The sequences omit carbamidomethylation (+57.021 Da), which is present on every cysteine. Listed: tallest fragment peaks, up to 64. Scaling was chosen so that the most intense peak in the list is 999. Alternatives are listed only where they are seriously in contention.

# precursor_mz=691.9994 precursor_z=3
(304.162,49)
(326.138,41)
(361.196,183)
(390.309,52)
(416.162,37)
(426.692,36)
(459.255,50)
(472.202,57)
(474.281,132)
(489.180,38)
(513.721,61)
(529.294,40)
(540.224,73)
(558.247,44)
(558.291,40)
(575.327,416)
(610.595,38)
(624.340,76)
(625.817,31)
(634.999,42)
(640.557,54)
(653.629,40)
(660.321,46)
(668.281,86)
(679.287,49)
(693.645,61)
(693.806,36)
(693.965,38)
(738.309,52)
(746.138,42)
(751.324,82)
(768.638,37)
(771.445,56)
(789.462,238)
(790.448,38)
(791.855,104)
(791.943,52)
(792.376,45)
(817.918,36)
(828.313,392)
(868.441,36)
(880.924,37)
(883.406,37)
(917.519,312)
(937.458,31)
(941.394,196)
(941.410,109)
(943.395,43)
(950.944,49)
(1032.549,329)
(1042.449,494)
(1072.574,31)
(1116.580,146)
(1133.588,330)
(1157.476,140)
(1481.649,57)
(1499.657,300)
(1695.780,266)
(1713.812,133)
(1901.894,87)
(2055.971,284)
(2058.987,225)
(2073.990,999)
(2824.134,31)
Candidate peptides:
#1 HAMAEQCITDQK(hib)TLWR: 0.90
Mods: hydroxyisobutyrylation on K12; Theoretical neutral mass: 2072.9772 Da; Taxon: Mus musculus
Annotated peaks:
  2073.990 p
  1042.449 b9
  575.327 y4
  828.313 b7
  1133.588 y8
  1032.549 y7
  917.519 y6
  1499.657 b12
  1695.780 b14-H2O
  789.462 y5
  941.394 b8
  361.196 y2
  1116.580 y8-NH3
  1157.476 b10
  1713.812 b14
  474.281 y3
  791.855 b13-H2O^2
  668.281 b6
  540.224 b5
  1481.649 b12-H2O
  771.445 y5-H2O
  459.255 y6^2
  326.138 b6-NH3^2
  558.291 y8-H2O^2

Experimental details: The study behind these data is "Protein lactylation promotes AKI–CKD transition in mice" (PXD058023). Sample species: Mus musculus. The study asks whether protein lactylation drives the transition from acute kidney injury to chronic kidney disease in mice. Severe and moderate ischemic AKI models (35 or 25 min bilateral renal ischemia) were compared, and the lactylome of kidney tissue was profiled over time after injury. Sample conditions: material: kidney. For digestion, trypsin was used. Instrument used: timsTOF Pro. Note that fragments of known charge are reported as if singly charged.